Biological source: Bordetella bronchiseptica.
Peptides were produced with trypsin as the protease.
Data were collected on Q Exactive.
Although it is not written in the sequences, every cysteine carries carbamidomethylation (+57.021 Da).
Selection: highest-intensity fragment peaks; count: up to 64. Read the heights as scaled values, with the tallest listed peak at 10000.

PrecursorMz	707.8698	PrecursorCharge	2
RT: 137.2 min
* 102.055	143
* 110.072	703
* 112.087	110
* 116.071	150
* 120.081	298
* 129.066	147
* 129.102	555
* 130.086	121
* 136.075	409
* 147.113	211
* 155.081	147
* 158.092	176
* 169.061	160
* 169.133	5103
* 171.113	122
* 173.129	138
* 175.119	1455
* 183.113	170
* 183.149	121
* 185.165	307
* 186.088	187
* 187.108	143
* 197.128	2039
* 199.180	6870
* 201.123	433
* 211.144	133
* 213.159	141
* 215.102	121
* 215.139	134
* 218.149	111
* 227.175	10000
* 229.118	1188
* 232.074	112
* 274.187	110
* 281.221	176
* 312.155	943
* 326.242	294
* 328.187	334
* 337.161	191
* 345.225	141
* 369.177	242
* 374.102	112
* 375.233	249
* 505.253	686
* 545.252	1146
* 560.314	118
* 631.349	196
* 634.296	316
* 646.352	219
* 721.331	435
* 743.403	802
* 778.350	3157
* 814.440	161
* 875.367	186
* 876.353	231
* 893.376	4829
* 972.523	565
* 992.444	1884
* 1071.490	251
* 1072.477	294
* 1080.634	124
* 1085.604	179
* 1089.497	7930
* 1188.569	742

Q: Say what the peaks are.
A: 175.119 -> y1, 274.187 -> y2, 345.225 -> y3, 505.253 -> y4, 634.296 -> y5, 721.331 -> y6, 778.350 -> y7, 893.376 -> y8, 992.444 -> y9, 1089.497 -> y10, 545.252 -> y10^2, 1188.569 -> y11, 227.175 -> b2, 326.242 -> b3, 158.092 -> y1-NH3, 875.367 -> y8-H2O, 876.353 -> y8-NH3, 1071.490 -> y10-H2O, 1072.477 -> y10-NH3, 199.180 -> a2, 169.133 -> internal-VP-CO, 171.113 -> internal-AV, 185.165 -> internal-LV-CO, 187.108 -> internal-VD-CO, 197.128 -> internal-VP, 213.159 -> internal-LV, 215.102 -> internal-VD, 232.074 -> internal-CA, 312.155 -> internal-PVD, 369.177 -> internal-PVDG, 102.055 -> E immonium, 112.087 -> R-NH3 immonium

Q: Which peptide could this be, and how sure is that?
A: ILVPVDGSECAVR
ID confidence: 99%

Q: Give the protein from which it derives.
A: Universal stress family protein (L490_2690, A0ABR4RE04), residues 4 to 16.

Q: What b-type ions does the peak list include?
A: b2 and b3.